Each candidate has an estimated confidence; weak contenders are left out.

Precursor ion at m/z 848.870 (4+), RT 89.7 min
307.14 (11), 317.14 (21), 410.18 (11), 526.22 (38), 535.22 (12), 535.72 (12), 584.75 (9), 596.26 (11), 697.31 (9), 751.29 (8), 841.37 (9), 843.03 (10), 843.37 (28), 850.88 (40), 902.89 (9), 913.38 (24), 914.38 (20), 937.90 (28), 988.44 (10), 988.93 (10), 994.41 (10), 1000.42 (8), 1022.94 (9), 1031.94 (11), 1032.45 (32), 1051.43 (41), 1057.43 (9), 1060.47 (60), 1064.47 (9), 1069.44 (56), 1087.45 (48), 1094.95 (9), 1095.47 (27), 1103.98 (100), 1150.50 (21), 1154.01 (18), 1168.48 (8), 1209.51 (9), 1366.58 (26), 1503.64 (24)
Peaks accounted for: 317.14 [y4], 1150.50 [y12], 1366.58 [y14 +SE], 1503.64 [y15 +H], 937.90 [y18++ +GQW], 988.44 [y19++ +T], 1031.94 [y20++ +S], 1060.47 [y21++ +G], 1103.98 [y22++ +S], 410.18 [b5], 596.26 [b6 +W], 697.31 [b7 +T], 913.38 [b9 +SE], 1000.42 [b10 +S], 1087.45 [b11 +S], 1057.43 [b21++], 1022.94 [y20-H2O++], 1051.43 [y21-H2O++], 1094.95 [y22-H2O++], 1095.47 [y22-NH3++], 1069.44 [b11-H2O], 535.22 [b11-H2O++], 1168.48 [b12-H2O], 584.75 [b12-H2O++], 843.37 [b18-H2O++], 535.72 [b11-H2O++ M+1]
Candidates, best first:
1. GSAGHWTSESSVSGSTGQWHSESGSFRPDSPGSG 0.90
Modified residues: none
Bonds covered: 16 of 33
Organism: Homo sapiens
Precursor neutral mass: 3391.451 Da

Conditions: The biological source of the sample is Homo sapiens. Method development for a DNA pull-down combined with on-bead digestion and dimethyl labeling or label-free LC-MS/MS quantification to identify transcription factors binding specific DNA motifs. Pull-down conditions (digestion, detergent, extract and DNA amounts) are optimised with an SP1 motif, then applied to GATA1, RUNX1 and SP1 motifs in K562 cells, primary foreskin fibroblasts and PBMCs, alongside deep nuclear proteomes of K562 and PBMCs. Sample details: material: peripheral blood mononuclear cell nuclear extract; treatment: none (nuclear proteome); extract: nuclear extract, FASP digest; method: label-free, SAX fractionation; fraction: SAX pH 5. MS/MS fragmentation: HCD.